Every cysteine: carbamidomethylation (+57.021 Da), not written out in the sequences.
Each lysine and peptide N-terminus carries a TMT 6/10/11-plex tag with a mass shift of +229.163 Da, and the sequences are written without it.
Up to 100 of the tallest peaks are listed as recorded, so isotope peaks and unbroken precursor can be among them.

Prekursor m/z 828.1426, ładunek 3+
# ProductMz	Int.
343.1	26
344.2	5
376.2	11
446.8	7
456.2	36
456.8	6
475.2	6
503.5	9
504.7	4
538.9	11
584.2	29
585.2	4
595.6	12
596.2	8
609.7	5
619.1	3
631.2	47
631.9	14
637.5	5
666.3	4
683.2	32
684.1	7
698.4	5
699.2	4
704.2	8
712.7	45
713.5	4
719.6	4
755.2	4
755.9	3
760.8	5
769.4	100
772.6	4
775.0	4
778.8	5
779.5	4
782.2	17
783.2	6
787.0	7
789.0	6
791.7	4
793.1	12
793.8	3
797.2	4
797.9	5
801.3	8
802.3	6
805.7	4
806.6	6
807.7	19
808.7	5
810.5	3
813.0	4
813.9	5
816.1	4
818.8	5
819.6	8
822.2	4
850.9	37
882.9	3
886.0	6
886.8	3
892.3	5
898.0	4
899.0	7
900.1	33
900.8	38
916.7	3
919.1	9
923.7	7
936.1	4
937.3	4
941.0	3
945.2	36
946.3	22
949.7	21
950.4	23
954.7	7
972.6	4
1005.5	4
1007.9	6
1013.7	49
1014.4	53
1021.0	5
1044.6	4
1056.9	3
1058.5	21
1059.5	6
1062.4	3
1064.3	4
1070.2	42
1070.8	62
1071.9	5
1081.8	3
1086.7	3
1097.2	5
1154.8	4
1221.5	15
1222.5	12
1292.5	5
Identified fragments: y3+ +PAR at 343.1, y4+ +L at 456.2, y5+ +Q at 584.2, y6+ +V at 683.2, y7+ +V at 782.2, y8+ +Y at 945.2, y9+ +I at 1058.5, y10+ +Y at 1221.5, y11+ +A at 1292.5, y19++ at 1070.2, b6+ at 892.3, b7+ +L at 1005.5, b7++ at 503.5, b8++ +A at 538.9, b9++ +N at 595.6, b10++ +A at 631.2, b11++ +Y at 712.7, b12++ +I at 769.4, b13++ +Y at 850.9, b14++ +V at 900.8, b15++ +V at 950.4, b16++ +Q at 1014.4, b17++ +L at 1070.8, y5+ M+1 at 585.2, y6+ M+1 at 684.1, y7+ M+1 at 783.2, y8+ M+1 at 946.3, y10+ M+1 at 1222.5
Call: NQHGLLLANAYIYVVQLPAR, 0.99
Chemical formula: C112[13C]4H185N30[15N]O29
Precursor error: +0.0 ppm
Bonds covered: 13 of 19
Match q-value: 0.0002
Precursor neutral mass: 2481.406 Da

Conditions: Species sampled: Mus musculus. Digestion of the proteins employed trypsin. The spectra were recorded with CID fragmentation. Fragment m/z values are accurate only to about 0.5.